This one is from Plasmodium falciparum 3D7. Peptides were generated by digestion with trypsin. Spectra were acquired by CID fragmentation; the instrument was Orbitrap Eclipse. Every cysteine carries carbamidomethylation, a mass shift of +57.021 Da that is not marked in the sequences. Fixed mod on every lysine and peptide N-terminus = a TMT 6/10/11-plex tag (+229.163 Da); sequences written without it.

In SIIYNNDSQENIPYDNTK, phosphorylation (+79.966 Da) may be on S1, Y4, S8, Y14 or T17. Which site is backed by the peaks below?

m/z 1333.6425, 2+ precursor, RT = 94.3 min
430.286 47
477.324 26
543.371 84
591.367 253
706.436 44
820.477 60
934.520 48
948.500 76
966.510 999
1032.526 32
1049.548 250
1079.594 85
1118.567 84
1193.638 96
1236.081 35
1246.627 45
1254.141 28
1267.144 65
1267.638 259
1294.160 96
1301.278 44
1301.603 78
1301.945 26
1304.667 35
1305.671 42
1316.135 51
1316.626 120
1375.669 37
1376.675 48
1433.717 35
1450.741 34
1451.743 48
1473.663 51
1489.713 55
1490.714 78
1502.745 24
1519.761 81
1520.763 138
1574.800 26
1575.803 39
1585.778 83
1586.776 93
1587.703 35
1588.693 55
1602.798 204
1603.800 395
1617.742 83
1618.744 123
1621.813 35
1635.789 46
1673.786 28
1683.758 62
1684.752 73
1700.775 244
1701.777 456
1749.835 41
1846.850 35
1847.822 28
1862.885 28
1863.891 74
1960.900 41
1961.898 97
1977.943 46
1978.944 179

Supporting ion data: b5 at 820.477, b7 at 1049.548 and y11 at 1617.742. Fit: S8, not Y4. y6 at 966.510, y8 at 1193.638 and b12 at 1700.775 can be explained by S8 but not by Y14. The signal assigned to b3 at 543.371, b7 at 1049.548 and y11 at 1617.742 is compatible with S8 and not with S1. The modification is assigned to S8: SIIYNNDS[+79.9663]QENIPYDNTK.

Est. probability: 0.99
Fragment annotation:
477.32	y2 +TK
591.37	y3 +N
966.51	y6 +PYD
1079.59	y7 +I
1193.64	y8 +N
1450.74	y10 +QE
1617.74	y11 +S[+79.9663]
430.29	b2 +SI
543.37	b3 +I
706.44	b4 +Y
820.48	b5 +N
934.52	b6 +N
1049.55	b7 +D
1587.70	b11
1700.78	b12 +I
1960.90	b14 +PY
948.50	y6-H2O
1304.67	y9-H2O
1433.72	y10-NH3
1519.76	y11-H3PO4
1032.53	b7-NH3
1118.57	b8-H3PO4
1246.63	b9-H3PO4
1375.67	b10-H3PO4
1489.71	b11-H3PO4
1602.80	b12-H3PO4
1683.76	b12-NH3
1977.94	b15-H3PO4
1305.67	y9-H2O 13C
1376.68	b10-H3PO4 13C
1451.74	y10 13C
1490.71	b11-H3PO4 13C
1520.76	y11-H3PO4 13C
1618.74	y11 13C
1684.75	b12-NH3 13C
1701.78	b12 13C